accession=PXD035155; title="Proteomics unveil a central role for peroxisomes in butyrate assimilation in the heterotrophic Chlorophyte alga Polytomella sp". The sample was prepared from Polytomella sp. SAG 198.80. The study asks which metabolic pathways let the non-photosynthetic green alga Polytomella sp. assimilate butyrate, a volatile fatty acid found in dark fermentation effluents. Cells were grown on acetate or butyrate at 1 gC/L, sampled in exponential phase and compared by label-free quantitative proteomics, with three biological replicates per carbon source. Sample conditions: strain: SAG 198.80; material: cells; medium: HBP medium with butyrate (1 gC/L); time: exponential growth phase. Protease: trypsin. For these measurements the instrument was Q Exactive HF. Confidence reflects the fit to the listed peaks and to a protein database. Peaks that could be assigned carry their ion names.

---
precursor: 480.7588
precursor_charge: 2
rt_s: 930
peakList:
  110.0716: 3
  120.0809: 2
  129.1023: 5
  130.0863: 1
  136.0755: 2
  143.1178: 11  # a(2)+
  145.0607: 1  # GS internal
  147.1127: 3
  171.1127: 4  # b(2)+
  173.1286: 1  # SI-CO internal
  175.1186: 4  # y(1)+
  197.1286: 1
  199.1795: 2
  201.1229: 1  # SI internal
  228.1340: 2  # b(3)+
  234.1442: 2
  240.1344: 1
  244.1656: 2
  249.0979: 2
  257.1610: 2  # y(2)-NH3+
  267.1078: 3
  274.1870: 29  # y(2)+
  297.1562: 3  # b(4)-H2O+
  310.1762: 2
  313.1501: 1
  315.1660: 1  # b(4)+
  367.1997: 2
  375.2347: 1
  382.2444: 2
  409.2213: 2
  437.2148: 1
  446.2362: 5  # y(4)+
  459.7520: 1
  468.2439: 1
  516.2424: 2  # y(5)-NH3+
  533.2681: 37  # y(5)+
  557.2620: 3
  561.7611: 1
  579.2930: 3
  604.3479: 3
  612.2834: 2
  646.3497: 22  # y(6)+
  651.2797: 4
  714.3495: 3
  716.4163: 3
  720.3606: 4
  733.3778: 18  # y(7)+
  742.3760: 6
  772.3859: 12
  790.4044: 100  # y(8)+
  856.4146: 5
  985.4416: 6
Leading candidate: GLGSISGDVR - firm
Monoisotopic mass: 959.5036 Da; Explained intensity: 72%; Cleavages seen: 7 of 9; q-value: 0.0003; Protein: Acetyltransferase component of pyruvate dehydrogenase complex (PPAR00522_LOCUS18700, A0A7S0YMC2); Protein positions: 495-504; Measured neutral mass: 959.503 Da; Order taken from the database: G1-L2, G7-D8